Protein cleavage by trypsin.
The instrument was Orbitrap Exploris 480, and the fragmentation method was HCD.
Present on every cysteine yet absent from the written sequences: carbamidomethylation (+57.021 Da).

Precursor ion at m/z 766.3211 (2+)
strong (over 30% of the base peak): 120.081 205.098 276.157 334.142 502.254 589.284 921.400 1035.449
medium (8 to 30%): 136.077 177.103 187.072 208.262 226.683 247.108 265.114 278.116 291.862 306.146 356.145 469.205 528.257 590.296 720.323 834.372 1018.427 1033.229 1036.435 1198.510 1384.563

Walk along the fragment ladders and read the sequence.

From precursor m/z 766.3211 and charge 2+, the neutral mass comes to 1530.628 Da.

With water plus a proton (19.018) as the starting point, the y ladder from the C-terminus reads:
y2 276.157: +257.139 = tentatively E + K, or R + T, order unknown
y4 502.254: +226.097 = tentatively E + P, order unknown
y5 589.284: +87.030 = S
y6 720.323: +131.039 = M
y7 834.372: +114.049 = N
y8 921.400: +87.028 = S
y9 1035.449: +114.049 = N
y10 1198.510: +163.061 = Y
y12 1384.563: +186.053 = tentatively A + D, or E + G, order unknown
Last y -> MH+ (whole peptide): 147.07 = F

Take a proton (1.007) as the start and read the b series from the N-terminus:
b2 205.098: +204.091 = tentatively F + G, order unknown
b3 334.142: +129.044 = E

Given the precursor mass, the b ion at 205.098 and the y ion at 1384.563 break bonds that are 57.02 apart: G

Together the steps give FGEYNSNMS[226.097 Da][257.139 Da], with each open stretch written as its mass.

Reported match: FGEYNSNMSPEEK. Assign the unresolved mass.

226.097 Da is PE, whose residues add up to 226.095.
257.139 Da is EK, whose residues add up to 257.138.
Total: 1530.630 Da calculated, 1530.628 Da from the precursor.

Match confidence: 99%
Fragment assignments:
- y4, 502.254
- b2, 205.098
- y5, 589.284
- immonium F, 120.081
- y8, 921.400
- b3, 334.142
- y2, 276.157
- y9, 1035.449
- immonium Y, 136.077
- a2, 177.103
- y7, 834.372
- y10, 1198.510
- y6, 720.323
- PEE internal, 356.145
- y9-NH3, 1018.427
- GE internal, 187.072
- YN internal, 278.116
- y12, 1384.563
- a3, 306.146